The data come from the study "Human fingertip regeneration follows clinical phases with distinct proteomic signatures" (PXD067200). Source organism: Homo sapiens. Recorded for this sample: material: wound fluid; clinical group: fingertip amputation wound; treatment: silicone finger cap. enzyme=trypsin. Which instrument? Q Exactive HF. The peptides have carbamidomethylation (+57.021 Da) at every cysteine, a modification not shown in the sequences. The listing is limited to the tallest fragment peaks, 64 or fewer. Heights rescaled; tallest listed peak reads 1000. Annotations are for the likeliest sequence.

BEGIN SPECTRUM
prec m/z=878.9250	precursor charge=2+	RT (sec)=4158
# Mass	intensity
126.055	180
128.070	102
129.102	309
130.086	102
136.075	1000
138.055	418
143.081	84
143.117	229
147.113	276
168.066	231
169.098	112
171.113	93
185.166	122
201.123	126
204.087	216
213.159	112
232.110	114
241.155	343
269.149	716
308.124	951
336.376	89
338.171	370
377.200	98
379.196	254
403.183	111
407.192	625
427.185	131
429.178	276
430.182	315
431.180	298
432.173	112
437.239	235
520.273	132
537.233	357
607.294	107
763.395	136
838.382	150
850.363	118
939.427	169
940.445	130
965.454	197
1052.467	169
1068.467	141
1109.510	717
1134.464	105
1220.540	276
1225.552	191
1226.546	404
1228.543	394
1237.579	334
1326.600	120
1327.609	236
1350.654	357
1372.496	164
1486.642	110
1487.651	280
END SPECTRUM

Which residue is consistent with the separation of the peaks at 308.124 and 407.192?
The interval measures 99.068 and matches valine (V), residue mass 99.068.

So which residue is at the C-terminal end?
K, lysine.

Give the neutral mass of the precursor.
1755.835 Da, which is the difference m/z − 1.00728 multiplied by 2.

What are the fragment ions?
  147.113 y1
  377.200 y3
  537.233 y4
  763.395 y6
  965.454 y8
  1109.510 y10
  1237.579 y11
  1350.654 y12
  308.124 b3
  407.192 b4
  520.273 b5
  129.102 y1-H2O
  130.086 y1-NH3
  1220.540 y11-NH3
  379.196 a4
  403.183 int(SSDL)
  136.075 imm(Y)

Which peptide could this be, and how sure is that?
- SGYVIQGSSDLICTEK (firm)

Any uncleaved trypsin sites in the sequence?
None present.

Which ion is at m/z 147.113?
At m/z 147.113: y1, corresponding to the last residue (K), charge 1+.